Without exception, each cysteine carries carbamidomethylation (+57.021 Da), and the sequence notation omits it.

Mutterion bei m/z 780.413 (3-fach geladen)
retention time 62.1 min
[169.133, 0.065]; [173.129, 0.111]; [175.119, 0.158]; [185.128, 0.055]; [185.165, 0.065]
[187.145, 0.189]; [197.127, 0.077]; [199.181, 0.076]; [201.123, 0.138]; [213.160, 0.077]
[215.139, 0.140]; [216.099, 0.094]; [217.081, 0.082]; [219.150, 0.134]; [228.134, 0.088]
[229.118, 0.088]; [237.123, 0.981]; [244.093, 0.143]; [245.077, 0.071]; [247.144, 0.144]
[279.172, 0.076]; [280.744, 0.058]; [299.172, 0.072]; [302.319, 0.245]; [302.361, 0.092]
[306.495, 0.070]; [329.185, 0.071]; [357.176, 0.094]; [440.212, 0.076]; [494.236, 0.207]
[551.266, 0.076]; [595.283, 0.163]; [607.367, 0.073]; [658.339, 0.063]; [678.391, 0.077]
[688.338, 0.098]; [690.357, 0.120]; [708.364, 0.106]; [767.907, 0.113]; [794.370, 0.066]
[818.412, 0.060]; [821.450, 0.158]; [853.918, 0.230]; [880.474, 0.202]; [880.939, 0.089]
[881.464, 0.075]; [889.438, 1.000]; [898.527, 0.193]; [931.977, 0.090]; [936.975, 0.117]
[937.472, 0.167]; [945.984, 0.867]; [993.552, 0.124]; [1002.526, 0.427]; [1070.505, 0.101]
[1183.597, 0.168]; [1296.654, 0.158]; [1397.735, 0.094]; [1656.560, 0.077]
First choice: NELHTLLGEDELRDAALLVFA (very strong)
Modifications: none; Explained intensity: 64%; Backbone bonds with an ion: 11 of 20; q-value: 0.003; Protein: ADP-ribosylation factor (QR46_4134, A0A132NP56); Protein positions: 107-127; Termini: one end was not made by the enzyme
Peak annotations: 237.12: y2; 244.09: b2; 357.18: b3; 494.24: b4; 595.28: b5; 708.36: b6; 821.45: b7; 853.92: b15^2; 889.44: b16^2; 945.98: b17^2; 1002.53: b18^2; 690.36: b6-H2O; 936.98: b17-H2O^2; 937.47: b17-NH3^2; 216.10: a2; 329.19: a3; 185.13: internal-AL; 185.17: internal-LV-CO; 187.15: internal-TL-CO; 197.13: internal-TL-H2O; 213.16: internal-LV; 215.14: internal-TL; 217.08: internal-ED-CO; 219.15: internal-VF-CO; 245.08: internal-ED; 247.14: internal-VF

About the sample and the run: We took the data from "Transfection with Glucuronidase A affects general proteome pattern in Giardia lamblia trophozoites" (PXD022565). Derived from Giardia duodenalis assemblage B. Recorded for this sample: strain: WBC6; material: trophozoites; genotype: wild type (untransfected); medium: modified TYI-S-33. The protein sample was treated with trypsin for digestion. These are HCD spectra acquired on Q Exactive HF.